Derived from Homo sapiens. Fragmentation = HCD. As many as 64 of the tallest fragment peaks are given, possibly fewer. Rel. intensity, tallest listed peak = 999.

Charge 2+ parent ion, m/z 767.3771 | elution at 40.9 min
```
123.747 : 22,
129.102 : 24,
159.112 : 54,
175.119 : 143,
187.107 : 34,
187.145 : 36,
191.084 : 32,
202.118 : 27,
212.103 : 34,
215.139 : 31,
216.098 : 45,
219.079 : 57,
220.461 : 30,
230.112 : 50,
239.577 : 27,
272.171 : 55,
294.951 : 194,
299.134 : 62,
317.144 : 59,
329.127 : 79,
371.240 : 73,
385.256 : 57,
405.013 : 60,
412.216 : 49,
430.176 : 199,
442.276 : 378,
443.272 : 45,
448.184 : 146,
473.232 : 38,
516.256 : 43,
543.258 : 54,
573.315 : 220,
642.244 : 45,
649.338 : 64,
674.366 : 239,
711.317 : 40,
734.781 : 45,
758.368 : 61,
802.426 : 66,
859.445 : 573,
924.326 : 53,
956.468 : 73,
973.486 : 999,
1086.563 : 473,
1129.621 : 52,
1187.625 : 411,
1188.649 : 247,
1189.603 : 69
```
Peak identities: 175.119: y1, 385.256: y3, 442.276: y4, 573.315: y5, 674.366: y6, 802.426: y7, 859.445: y8, 973.486: y9, 1086.563: y10, 1187.625: y11, 219.079: b2, 448.184: b4, 956.468: y9-NH3, 649.338: y12-H2O++, 329.127: b3-H2O, 430.176: b4-H2O, 543.258: b5-H2O, 191.084: a2, 758.368: p-H2O++, 187.145: TL-CO internal, 202.118: QT-CO internal, 212.103: QT-H2O internal, 215.139: TL internal, 216.098: SQ internal, 230.112: QT internal, 299.134: SQT-H2O internal, 317.144: SQT internal
Leading candidate: MSQTLNGQTMGPLR - 99%
Elemental formula: C62H108N20O21S2
Matched intensity: 78%
Bond coverage: 11 of 13
Observed mass: 1532.740 Da
Residues the ladder does not order: M1-S2, P12-L13